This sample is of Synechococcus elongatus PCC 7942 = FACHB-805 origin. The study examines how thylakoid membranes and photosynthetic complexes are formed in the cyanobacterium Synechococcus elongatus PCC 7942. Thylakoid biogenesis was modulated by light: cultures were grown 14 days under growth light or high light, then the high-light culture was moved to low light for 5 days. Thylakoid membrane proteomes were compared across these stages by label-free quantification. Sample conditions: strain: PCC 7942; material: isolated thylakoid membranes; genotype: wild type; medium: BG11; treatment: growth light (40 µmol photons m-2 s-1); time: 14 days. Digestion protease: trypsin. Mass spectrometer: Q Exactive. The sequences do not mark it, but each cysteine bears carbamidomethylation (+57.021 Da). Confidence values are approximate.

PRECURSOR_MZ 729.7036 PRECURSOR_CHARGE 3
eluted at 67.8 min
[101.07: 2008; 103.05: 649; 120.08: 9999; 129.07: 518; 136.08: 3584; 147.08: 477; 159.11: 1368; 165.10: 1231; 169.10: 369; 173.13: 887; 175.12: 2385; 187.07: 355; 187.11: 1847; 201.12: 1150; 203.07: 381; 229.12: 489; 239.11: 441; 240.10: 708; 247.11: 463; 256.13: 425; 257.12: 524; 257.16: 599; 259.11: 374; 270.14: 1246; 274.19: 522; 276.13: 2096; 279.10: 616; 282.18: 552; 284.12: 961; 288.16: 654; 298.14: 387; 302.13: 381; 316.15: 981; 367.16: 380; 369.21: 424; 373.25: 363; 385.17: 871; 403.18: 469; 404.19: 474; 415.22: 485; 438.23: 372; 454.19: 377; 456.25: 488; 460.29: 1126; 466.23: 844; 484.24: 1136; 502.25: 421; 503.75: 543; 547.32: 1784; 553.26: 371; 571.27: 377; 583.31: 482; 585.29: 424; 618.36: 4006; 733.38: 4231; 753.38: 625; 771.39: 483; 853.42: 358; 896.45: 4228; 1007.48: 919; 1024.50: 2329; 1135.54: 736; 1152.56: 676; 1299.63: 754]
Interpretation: VSIDSVTSVFQQYDASSVVR - almost certain
Mods: none
Formula: C95H151N25O34
Precursor error: +1.6 ppm
Bonds covered: 14 of 19
Protein: Circadian clock oscillator protein KaiC (kaiC, Q79PF4)
Location: 142-161
Order taken from the database: V1-S2, I3-D4, V6-V9
Fragment annotation: 175.12 [y1] | 274.19 [y2] | 373.25 [y3] | 460.29 [y4] | 547.32 [y5] | 618.36 [y6] | 733.38 [y7] | 896.45 [y8] | 1024.50 [y9] | 1152.56 [y10] | 1299.63 [y11] | 187.11 [b2] | 415.22 [b4] | 502.25 [b5] | 257.16 [y2-17] | 1007.48 [y9-17] | 503.75 [y9-18^2] | 1135.54 [y10-17] | 169.10 [b2-18] | 282.18 [b3-18] | 484.24 [b5-18] | 583.31 [b6-18] | 771.39 [b8-18] | 159.11 [a2] | 173.13 [internal-SI-28] | 187.07 [internal-DA] | 201.12 [internal-SI] | 203.07 [internal-DS] | 229.12 [internal-ID] | 257.12 [internal-QQ] | 270.14 [internal-SVT-18] | 276.13 [internal-FQ] | 279.10 [internal-YD] | 284.12 [internal-DSV-18] | 288.16 [internal-SVT] | 298.14 [internal-SID-18] | 302.13 [internal-DSV] | 316.15 [internal-SID] | 403.18 [internal-SIDS] | 404.19 [internal-FQQ] | 101.07 [imm Q] | 120.08 [imm F] | 136.08 [imm Y]